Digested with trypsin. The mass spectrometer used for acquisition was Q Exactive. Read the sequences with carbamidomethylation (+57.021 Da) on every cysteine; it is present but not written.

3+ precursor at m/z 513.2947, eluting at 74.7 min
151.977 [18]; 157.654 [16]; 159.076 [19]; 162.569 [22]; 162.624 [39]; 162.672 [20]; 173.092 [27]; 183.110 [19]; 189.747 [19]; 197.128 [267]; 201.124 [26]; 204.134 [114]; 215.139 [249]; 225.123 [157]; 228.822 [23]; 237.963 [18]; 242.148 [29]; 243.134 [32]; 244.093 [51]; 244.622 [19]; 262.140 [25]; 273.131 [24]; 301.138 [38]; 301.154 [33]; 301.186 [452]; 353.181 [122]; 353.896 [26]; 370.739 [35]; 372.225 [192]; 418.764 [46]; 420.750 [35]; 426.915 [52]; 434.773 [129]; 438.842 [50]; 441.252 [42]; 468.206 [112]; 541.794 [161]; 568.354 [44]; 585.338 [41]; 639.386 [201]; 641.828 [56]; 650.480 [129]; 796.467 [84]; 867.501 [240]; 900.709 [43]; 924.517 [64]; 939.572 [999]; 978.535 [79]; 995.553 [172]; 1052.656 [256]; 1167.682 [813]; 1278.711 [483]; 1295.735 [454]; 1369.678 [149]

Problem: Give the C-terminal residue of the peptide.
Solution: K (lysine).

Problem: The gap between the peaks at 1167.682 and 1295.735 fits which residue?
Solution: Observed difference: 128.053. Matching residue: glutamine (Q). Residue mass: 128.059.

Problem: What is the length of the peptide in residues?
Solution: Length: 14 residues.

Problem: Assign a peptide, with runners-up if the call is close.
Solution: ELQDIAQRIVAPGK, probability 99%

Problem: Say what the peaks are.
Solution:
| m/z | ion |
|---|---|
| 204.134 | y2 |
| 215.139 | a2 |
| 225.123 | b2-H2O |
| 242.148 | internal-LQ |
| 243.134 | b2 |
| 244.093 | internal-QD |
| 301.186 | y3 |
| 353.181 | b3-H2O |
| 370.739 | y7 2+ |
| 372.225 | y4 |
| 434.773 | y8 2+ |
| 468.206 | b4-H2O |
| 939.572 | y9 |
| 1052.656 | y10 |
| 1167.682 | y11 |
| 1278.711 | y12-NH3 |
| 1295.735 | y12 |

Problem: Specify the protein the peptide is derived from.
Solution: Fructose-bisphosphate aldolase C (aldoc, P53448, Carassius auratus), residues 15 to 28 (shared; other genes: 2).

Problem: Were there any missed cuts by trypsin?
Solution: Total missed: 1 (after R8).